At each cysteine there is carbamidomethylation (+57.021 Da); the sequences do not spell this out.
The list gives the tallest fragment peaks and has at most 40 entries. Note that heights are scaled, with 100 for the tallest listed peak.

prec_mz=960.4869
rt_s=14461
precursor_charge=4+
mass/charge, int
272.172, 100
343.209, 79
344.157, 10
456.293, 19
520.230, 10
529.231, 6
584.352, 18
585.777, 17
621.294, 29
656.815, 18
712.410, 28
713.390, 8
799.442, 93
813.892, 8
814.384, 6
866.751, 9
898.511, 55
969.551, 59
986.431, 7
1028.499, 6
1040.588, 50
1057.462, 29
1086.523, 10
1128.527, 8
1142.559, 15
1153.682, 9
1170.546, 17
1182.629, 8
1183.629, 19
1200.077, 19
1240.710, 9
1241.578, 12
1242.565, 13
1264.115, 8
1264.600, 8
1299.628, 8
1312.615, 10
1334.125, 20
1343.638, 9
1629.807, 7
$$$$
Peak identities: 272.172 [y2 +PR] | 343.209 [y3 +A] | 456.293 [y4 +L] | 584.352 [y5 +Q] | 712.410 [y6 +Q] | 799.442 [y7 +S] | 898.511 [y8 +V] | 969.551 [y9 +A] | 1040.588 [y10 +A] | 1153.682 [y11 +L] | 1240.710 [y12 +S] | 986.431 [b9] | 1057.462 [b10 +A] | 1170.546 [b11 +I] | 1241.578 [b12 +A] | 1312.615 [b13 +A] | 1028.499 [b19^2] | 1142.559 [b21^2 +DL] | 1200.077 [b22^2 +D] | 1264.115 [b23^2 +Q] | 1299.628 [b24^2 +A] | 1334.125 [b25-H2O^2] | 344.157 [int(SQQ)]
Proposed sequence: APGQLECETAIAALNSCLRDLDQASLAAVSQQLAPR selected as M+1
Confidence in the match: fairly high, 90%
Bond coverage: 20 of 35; Observed mass: 3837.918 Da (M+1 peak); Residues the ladder does not order: A1-T9, L14-R19, D20-L21, P35-R36

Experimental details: Biological source: Homo sapiens. Sample details: material: cell line; strain: OVSAHO. Digestion enzyme: trypsin. Note that fragmentation was by HCD.